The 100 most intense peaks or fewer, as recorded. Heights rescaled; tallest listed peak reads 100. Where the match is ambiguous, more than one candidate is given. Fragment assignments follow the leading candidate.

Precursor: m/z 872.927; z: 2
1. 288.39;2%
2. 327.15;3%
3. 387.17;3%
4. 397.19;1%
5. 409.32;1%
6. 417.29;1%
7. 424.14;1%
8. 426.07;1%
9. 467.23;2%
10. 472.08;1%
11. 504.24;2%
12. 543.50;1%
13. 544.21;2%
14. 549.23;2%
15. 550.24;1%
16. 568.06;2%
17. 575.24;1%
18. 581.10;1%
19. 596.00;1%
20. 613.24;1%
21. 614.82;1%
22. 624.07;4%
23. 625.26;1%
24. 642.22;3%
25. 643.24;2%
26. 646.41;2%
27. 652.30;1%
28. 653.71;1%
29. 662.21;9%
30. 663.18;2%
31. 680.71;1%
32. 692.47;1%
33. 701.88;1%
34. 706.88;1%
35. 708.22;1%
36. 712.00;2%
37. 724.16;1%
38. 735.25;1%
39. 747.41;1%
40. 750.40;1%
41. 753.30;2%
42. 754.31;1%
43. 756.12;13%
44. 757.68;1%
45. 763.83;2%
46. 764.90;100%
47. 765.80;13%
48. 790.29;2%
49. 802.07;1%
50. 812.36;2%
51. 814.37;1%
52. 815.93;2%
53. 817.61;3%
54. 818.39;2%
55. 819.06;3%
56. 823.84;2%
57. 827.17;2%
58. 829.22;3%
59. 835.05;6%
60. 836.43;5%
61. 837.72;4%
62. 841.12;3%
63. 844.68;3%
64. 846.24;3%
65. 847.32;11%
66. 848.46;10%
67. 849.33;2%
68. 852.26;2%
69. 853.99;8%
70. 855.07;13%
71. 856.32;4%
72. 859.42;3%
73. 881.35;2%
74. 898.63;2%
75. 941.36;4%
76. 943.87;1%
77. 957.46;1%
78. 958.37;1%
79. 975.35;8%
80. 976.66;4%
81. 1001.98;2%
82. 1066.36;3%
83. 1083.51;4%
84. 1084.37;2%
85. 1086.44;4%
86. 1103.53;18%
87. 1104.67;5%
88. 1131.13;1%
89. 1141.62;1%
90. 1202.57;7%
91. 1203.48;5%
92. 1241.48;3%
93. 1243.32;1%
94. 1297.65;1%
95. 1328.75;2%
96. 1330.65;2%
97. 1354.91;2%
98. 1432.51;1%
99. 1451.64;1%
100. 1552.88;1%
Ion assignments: y4 = 504.24; y6 +GT = 662.21; y7 +Q = 790.29; y8 +G = 847.32; y9 +Q = 975.35; y10 +Q = 1103.53; y11 +V = 1202.57; y14++ +PTQ = 764.90; b6 = 642.22; b10 = 1083.51; b12 +GT = 1241.48; y10-NH3 = 1086.44; y14-H2O++ = 756.12; b6-H2O = 624.07; b10-NH3 = 1066.36; a4 = 387.17; y6 isotope = 663.18; b10 isotope = 1084.37; y10 isotope = 1104.67; y11 isotope = 1203.48
Best match: SEPTQVQQGQGTSELR
Confidence: 99%
Not ruled out: none in contention
Calculated monoisotopic mass: 1743.8388 Da | Explained intensity: 54% | Bond coverage: 8 of 15 | Source protein: starch synthase (KP509_29G059400, A0A8T2R915) | Protein positions: 93-108 | Taxon: Ceratopteris richardii | Measured neutral mass: 1743.839 Da | Order taken from the database: S1-E2, P3-Q5, G11-T12, S13-R16

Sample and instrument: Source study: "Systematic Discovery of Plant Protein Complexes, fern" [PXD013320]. The sample originates from Ceratopteris richardii. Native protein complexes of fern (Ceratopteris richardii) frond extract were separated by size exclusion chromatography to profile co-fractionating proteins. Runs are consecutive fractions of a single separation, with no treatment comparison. The sample: run type: fraction series; material: frond extract; extract: native extract, size exclusion chromatography. Enzyme: trypsin. These spectra were measured on Orbitrap Fusion. Fragment tolerance: 0.5 m/z.